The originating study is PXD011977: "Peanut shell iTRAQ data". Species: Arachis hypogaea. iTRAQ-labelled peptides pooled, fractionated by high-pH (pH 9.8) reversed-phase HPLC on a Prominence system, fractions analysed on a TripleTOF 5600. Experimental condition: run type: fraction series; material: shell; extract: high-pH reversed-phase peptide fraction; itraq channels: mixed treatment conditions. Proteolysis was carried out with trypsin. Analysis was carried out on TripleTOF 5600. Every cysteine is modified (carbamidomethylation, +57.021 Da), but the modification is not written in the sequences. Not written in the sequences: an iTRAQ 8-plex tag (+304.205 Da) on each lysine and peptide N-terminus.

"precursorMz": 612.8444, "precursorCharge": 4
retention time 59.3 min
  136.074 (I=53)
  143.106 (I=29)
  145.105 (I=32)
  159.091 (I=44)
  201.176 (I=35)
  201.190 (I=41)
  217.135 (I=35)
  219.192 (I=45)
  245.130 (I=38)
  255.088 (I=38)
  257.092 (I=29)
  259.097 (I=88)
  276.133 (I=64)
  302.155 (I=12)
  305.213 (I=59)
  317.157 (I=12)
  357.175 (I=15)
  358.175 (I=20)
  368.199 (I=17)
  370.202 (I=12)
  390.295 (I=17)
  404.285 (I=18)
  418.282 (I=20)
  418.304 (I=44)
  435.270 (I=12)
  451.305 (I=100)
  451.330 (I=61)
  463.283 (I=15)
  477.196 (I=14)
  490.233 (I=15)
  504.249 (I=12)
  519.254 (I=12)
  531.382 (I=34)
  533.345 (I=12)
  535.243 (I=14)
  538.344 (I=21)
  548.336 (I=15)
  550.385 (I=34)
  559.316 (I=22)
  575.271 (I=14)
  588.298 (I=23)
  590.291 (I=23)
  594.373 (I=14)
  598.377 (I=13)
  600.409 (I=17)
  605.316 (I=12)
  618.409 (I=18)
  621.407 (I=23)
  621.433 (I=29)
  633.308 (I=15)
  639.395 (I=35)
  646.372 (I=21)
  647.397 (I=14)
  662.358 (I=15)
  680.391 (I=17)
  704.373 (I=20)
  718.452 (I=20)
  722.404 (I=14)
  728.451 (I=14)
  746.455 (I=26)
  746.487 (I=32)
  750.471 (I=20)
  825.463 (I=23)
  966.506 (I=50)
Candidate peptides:
#1 ILSQIEPFVYEWTSK, 90%
Calculated mass: 2447.3562 Da
Error: -3.1 ppm
Bonds covered: 7 of 14
Order not shown by the fragments: I5-E11, S14-K15
Interpreted peaks: [(136.074, "imm. Y"), (159.091, "imm. W"), (305.213, "cleaved tag"), (390.295, "a1"), (418.304, "b1"), (531.382, "b2"), (538.344, "y2"), (600.409, "b3-H2O"), (618.409, "b3"), (639.395, "y3"), (728.451, "b4-H2O"), (746.455, "b4"), (825.463, "y4")]